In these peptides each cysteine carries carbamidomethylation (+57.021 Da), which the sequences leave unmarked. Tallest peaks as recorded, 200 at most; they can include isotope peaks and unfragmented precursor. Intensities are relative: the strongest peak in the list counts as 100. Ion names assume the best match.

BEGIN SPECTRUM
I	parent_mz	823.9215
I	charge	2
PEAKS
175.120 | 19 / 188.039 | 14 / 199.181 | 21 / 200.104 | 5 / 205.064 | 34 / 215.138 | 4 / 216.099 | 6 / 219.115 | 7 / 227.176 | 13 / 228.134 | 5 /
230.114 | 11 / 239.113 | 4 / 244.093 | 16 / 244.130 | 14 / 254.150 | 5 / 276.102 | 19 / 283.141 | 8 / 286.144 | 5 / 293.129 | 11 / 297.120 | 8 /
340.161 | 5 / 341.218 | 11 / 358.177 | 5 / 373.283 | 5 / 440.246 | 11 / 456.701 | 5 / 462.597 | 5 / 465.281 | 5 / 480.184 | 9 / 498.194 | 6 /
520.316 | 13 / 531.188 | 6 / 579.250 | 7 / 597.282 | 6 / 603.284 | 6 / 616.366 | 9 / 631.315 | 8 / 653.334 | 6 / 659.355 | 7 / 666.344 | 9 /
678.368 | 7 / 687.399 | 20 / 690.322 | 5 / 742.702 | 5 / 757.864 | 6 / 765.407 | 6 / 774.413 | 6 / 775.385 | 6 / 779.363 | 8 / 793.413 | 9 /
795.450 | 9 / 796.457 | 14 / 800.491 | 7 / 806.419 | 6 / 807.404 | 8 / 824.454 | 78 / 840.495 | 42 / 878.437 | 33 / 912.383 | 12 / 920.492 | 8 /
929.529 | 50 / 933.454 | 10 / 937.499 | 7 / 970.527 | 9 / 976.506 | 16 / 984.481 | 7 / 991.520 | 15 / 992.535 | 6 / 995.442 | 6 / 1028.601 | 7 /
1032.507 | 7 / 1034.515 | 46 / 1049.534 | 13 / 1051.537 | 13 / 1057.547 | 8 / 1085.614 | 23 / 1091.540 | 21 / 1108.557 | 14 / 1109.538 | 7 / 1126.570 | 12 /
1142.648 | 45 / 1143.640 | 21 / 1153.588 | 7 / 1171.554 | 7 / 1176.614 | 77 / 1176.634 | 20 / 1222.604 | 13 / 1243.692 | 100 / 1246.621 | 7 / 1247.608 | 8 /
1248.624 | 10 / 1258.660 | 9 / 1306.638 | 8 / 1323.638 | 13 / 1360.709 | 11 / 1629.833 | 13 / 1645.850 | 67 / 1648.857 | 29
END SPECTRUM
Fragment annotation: 373.283 y3, 616.366 y5, 687.399 y6, 800.491 y7, 929.529 y8, 1028.601 y9, 1085.614 y10, 1142.648 y11, 1243.692 y12, 205.064 b2, 276.102 b3, 340.161 b4-CH4SO, 216.099 internal TGG
Candidates:
1. GM[Oxidation]AQTGGVELANELLK 99%
Mods: oxidation on M2
Elemental formula: C69H119N19O25S
Calculated mass: 1645.8345 Da
Bonds covered: 11 of 15
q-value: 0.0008
From protein: Beta-alanine--pyruvate aminotransferase (bauA, Q9I700)
Species: Pseudomonas aeruginosa

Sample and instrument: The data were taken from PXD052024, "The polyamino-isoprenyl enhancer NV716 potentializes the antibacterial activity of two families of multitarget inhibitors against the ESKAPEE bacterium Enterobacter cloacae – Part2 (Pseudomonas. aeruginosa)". The sample under study is from Pseudomonas aeruginosa BWHPSA046. Conditions of this sample: strain: PAO1; material: total cell lysate; extract: streptavidin enrichment of desthiobiotin-clicked proteins. Protease: trypsin. The mass spectrometer used for acquisition was Q Exactive Plus. Peaks come from MaxQuant's processed lists, in which most multiply charged fragments are given as 1+.